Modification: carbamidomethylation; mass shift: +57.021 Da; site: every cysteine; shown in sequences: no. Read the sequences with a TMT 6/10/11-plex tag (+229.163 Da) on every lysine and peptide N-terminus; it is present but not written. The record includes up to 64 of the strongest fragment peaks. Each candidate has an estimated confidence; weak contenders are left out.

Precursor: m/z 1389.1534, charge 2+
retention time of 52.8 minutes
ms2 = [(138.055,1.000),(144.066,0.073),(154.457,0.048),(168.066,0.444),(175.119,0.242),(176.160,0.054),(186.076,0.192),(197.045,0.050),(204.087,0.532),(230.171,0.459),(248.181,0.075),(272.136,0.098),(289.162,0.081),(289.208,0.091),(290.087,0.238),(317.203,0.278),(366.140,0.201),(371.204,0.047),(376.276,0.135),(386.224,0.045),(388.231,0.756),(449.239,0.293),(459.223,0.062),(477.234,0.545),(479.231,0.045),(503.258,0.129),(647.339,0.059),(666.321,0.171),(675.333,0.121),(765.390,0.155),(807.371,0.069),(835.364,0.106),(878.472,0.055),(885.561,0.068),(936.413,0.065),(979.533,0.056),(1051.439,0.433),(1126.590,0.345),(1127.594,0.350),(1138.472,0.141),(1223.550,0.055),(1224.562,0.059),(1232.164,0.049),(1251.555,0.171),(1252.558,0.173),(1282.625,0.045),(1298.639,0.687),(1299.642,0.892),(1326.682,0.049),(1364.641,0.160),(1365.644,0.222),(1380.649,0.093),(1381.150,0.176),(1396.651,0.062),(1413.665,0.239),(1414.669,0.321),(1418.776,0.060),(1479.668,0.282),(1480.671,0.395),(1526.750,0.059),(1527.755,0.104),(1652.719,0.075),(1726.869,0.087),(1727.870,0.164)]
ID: SCPTCTDSLLN(deam)GDFTIVYDVNR (almost certain, 99%)
Mods: deamidation on N11; Intensity explained: 72%; Cleavages seen: 18 of 21; Taxon: Mus musculus; Neutral mass: 2776.292 Da; Order not fixed by the main ion series: P3-T4, G12-D13, F14-T15
Peak annotations: 175.119 (y(1)) | 230.171 (whole tag) | 272.136 (y(2)-NH3) | 289.162 (y(2)) | 289.208 (a(1)) | 317.203 (b(1)) | 371.204 (y(3)-NH3) | 388.231 (y(3)) | 449.239 (a(2)) | 459.223 (b(2)-H2O) | 477.234 (b(2)) | 503.258 (y(4)) | 647.339 (a(4)) | 666.321 (y(5)) | 675.333 (b(4)) | 765.390 (y(6)) | 807.371 (a(5)) | 835.364 (b(5)) | 878.472 (y(7)) | 936.413 (b(6)) | 1051.439 (b(7)) | 1126.590 (y(9)) | 1127.594 (y(9) 13C) | 1138.472 (b(8)) | 1251.555 (b(9)) | 1252.558 (b(9) 13C) | 1298.639 (y(11)) | 1299.642 (y(11) 13C) | 1364.641 (b(10)) | 1365.644 (b(10) 13C) | 1380.649 (precursor-NH3++) | 1381.150 (precursor-NH3++ 13C) | 1396.651 (y(12)-NH3) | 1413.665 (y(12)) | 1414.669 (y(12) 13C) | 1479.668 (b(11)) | 1480.671 (b(11) 13C) | 1526.750 (y(13)) | 1527.755 (y(13) 13C) | 1726.869 (y(15)) | 1727.870 (y(15) 13C)

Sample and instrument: Species sampled: Mus musculus. The sample: strain: NOD; fraction: HiRIEF fraction 01. Protein digestion was performed with trypsin. Instrument: Q Exactive HF, HCD.